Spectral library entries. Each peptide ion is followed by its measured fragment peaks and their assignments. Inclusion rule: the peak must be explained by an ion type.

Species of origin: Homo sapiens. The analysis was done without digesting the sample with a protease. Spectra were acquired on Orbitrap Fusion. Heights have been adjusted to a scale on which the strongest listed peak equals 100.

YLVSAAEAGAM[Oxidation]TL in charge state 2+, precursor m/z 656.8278
129.0657 4 AG internal
132.1013 11 y(1)
136.0750 84 imm Y
159.1124 5 VS-CO internal
187.1072 3 VS internal
200.1022 8 AGA internal
201.0863 5 AE internal
212.1022 6 SAA-H2O internal
215.1385 8 y(2)-H2O
221.0966 3 M[Oxidation]T-CO internal
230.1131 10 SAA internal
233.1486 50 y(2)
249.0895 9 M[Oxidation]T internal
249.1588 100 a(2)
272.1239 6 AAE internal
276.1011 6 GAM[Oxidation] internal
277.1537 81 b(2)
329.1439 5 AEAG internal
347.1379 7 AGAM[Oxidation] internal
362.1733 19 y(3)-H2O
376.2215 32 b(3)
380.1843 14 y(3)
433.2088 10 y(4)-H2O
451.2209 6 y(4)
490.2314 17 y(5)-H2O
508.2422 29 y(5)
516.2808 9 b(5)-H2O
534.2932 16 b(5)
561.2687 14 y(6)-H2O
579.2791 71 y(6)
605.3269 27 b(6)
690.3103 10 y(7)-H2O
708.3202 33 y(7)
716.3567 10 b(7)-H2O
734.3691 69 b(7)
761.3457 17 y(8)-H2O
779.3583 33 y(8)
787.3971 12 b(8)-H2O
805.4039 44 b(8)
832.3862 10 y(9)-H2O
862.4285 24 b(9)
873.4308 6 y(10)-CH4SO
919.4178 17 y(10)-H2O
933.4645 36 b(10)
937.4268 39 y(10)
1018.4807 11 y(11)-H2O
1036.5022 7 y(11)
1080.4973 77 b(11)
1181.5442 65 b(12)
ID confidence: near certain

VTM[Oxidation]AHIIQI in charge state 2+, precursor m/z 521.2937
84.0433 6 imm Q-NH3
86.0961 21 imm L/I
101.0706 5 imm Q
110.0709 5 imm H
132.1017 7 y(1)
173.1287 5 a(2)
201.1238 3 b(2)
242.1503 9 y(2)-H2O
243.1345 4 y(2)-NH3
260.1611 5 y(2)
330.1480 2 b(3)-H2O
335.1757 1 b(6)++
356.1396 2 M[Oxidation]AH internal
391.7174 1 b(7)++
419.1974 1 b(4)
457.1883 4 TM[Oxidation]AH internal
469.2234 2 M[Oxidation]AHI internal
471.7601 1 y(8)++
492.2583 2 b(5)-CH4SO
512.2880 4 p-H2O++
512.7824 6 p-NH3++
528.2616 5 a(5)
556.2570 8 b(5)
605.3463 3 b(6)-CH4SO
641.3458 3 a(6)
669.3421 13 b(6)
718.4315 1 b(7)-CH4SO
782.4238 24 b(7)
824.4356 2 y(7)-NH3
841.4618 6 y(7)
882.4904 1 a(8)
892.4690 4 b(8)-H2O
910.4846 52 b(8)
942.5101 2 y(8)
1041.5782 100 p
ID confidence: near certain

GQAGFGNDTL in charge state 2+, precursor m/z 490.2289
84.0444 12 imm Q-NH3
86.0966 100 imm L/I
87.0553 7 imm N
88.0394 9 imm D
101.0712 5 imm Q
120.0809 75 imm F
129.0663 13 AG internal
132.1023 71 y(1)
169.0613 21 b(2)-NH3
177.1027 16 GF-CO internal
186.0879 66 b(2)
189.0871 6 DT-CO internal
205.0978 11 GF internal
215.1393 8 y(2)-H2O
217.0826 9 DT internal
230.0781 5 ND internal
233.1509 19 y(2)
240.0979 8 b(3)-NH3
257.1257 25 b(3)
297.1205 7 b(4)-NH3
314.1468 7 b(4)
388.1480 14 GNDT internal
433.2219 8 a(5)
444.1886 12 b(5)-NH3
461.2164 36 b(5)
501.2332 11 y(5)-H2O
519.2432 27 y(5)
615.2565 10 b(7)-NH3
666.3131 15 y(6)
705.3267 12 y(7)-H2O
723.3339 30 y(7)
747.3099 16 b(8)
776.3589 12 y(8)-H2O
794.3696 17 y(8)
830.3446 17 b(9)-H2O
831.3350 18 b(9)-NH3
848.3546 55 b(9)
ID confidence: near certain